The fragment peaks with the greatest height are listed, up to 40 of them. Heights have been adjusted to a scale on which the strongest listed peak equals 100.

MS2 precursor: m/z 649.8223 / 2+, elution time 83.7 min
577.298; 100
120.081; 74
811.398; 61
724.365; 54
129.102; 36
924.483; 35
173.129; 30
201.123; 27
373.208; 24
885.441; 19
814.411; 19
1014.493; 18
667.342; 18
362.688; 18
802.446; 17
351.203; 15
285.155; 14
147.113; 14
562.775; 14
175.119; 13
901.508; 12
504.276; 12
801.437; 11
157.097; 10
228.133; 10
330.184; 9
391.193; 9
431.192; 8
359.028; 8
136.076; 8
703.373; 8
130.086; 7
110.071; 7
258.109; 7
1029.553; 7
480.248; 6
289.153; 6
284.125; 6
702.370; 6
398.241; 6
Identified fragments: 175.12 -> y1+ | 391.19 -> y3+ | 504.28 -> y4+ | 667.34 -> y5+ | 814.41 -> y6+ | 885.44 -> y7+ | 1014.49 -> y8+ | 157.10 -> b2+ | 285.16 -> b3+ | 562.78 -> y9-H2O++ | 129.10 -> a2+ | 120.08 -> immonium F | 136.08 -> immonium Y
Proposed peptide: GVQEAFYLTDR
Estimated probability: 99%
Chemical formula: C58H87N15O19
Error: -0.2 ppm
Matched intensity: 34%
Cleavages seen: 8 of 10
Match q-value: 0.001
Species: Mus musculus
Neutral mass: 1297.630 Da

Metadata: organism=Mus musculus. enzyme=trypsin. Fragmentation mode: HCD.